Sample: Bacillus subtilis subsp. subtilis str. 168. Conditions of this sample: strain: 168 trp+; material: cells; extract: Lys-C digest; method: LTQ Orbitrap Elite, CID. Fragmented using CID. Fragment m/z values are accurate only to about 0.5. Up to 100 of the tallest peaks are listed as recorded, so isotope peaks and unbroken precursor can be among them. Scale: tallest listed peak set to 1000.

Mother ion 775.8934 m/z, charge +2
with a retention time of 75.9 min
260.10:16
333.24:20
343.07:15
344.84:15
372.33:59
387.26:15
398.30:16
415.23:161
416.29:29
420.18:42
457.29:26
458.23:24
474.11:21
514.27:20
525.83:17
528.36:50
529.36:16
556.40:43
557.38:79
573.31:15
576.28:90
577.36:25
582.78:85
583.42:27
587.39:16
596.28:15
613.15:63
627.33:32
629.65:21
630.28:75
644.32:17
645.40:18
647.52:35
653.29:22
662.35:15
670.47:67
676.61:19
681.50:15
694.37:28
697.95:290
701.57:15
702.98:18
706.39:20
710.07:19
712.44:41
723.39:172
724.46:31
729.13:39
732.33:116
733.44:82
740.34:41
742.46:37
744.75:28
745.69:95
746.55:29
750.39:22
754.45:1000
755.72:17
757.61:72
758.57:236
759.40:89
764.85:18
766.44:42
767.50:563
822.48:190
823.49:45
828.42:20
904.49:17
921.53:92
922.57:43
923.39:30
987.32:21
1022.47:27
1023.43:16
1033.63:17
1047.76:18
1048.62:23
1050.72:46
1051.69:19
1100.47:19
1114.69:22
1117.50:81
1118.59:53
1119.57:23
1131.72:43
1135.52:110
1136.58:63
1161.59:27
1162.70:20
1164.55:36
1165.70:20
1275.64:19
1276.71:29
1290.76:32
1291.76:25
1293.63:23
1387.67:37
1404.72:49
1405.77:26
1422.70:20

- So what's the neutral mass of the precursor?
  Evaluating 2 × (m/z − 1.00728) gives 1549.772 Da.

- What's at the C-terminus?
  K, that is, lysine.

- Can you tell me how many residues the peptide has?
  Residues: 13.

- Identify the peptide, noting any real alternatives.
  (carb)-ITENEVVFRSGEK, 85%

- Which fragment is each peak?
  333.24: y3; 420.18: y4; 576.28: y5; 577.36: y5 13C; 582.78: y10^2+; 630.28: b5; 647.52: y11^2+; 697.95: y12^2+; 723.39: y6; 724.46: y6 13C; 822.48: y7; 823.49: y7 13C; 828.42: b7; 921.53: y8; 922.57: y8 13C; 1131.72: b9; 1164.55: y10; 1165.70: y10 13C; 1276.71: y11-NH3; 1293.63: y11; 1387.67: b12-NH3; 1404.72: b12; 1405.77: b12 13C

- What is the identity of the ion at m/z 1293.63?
  The ion y11 gives the peak at m/z 1293.63; it corresponds to the last 11 residues (ENEVVFRSGEK), charge 1+.